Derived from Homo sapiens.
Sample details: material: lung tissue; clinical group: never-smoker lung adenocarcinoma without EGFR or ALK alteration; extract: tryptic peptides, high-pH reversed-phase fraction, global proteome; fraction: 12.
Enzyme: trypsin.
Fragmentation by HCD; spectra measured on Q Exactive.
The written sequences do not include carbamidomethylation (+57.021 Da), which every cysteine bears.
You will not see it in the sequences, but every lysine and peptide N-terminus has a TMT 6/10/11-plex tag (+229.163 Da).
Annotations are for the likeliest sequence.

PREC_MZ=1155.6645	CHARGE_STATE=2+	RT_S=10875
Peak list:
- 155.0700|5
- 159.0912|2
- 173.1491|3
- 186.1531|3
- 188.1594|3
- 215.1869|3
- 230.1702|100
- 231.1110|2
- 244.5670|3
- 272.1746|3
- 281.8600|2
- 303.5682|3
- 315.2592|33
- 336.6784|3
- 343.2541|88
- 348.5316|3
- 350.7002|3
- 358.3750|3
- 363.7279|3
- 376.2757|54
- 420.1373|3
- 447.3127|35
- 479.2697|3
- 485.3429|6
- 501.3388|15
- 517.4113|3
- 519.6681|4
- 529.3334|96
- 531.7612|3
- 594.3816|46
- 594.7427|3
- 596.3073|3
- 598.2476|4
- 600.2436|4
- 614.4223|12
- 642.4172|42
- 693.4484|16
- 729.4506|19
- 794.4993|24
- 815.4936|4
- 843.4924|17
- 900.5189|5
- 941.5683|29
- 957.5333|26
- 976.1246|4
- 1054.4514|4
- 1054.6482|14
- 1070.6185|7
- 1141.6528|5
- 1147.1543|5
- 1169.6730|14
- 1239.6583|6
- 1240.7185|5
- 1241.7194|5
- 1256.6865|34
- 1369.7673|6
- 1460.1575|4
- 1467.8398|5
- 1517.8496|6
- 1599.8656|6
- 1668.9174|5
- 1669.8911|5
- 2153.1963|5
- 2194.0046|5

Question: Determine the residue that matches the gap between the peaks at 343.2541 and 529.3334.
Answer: The spacing of 186.0793 matches tryptophan (W), whose residue mass is 186.0793.

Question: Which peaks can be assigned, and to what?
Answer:
- y1, 376.2757
- y2, 447.3127
- y3, 594.3816
- y4, 693.4484
- y5, 794.4993
- y6, 941.5683
- y7, 1054.6482
- y8, 1169.6730
- y9, 1240.7185
- y12, 1467.8398
- y14, 1668.9174
- b1, 343.2541
- b2, 529.3334
- b3, 642.4172
- b4, 729.4506
- b5, 843.4924
- b6, 900.5189
- b7, 957.5333
- b8, 1070.6185
- b9, 1141.6528
- b10, 1256.6865
- b11, 1369.7673
- b10-NH3, 1239.6583
- b13-H2O, 1599.8656
- a1, 315.2592
- a2, 501.3388
- a3, 614.4223
- a5, 815.4936
- precursor-NH3++, 1147.1543
- immonium W, 159.0912
- whole tag, 230.1702
- y9 13C, 1241.7194

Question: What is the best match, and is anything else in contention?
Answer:
1. LWISNGGLADIFTVFAK	99%

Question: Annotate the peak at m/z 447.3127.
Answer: Ion y2 is the peak at m/z 447.3127: the last 2 residues (AK), charge 1+.

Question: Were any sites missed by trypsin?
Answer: Zero.

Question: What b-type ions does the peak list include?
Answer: b1, b2, b3, b4, b5, b6, b7, b8, b9, b10 and b11.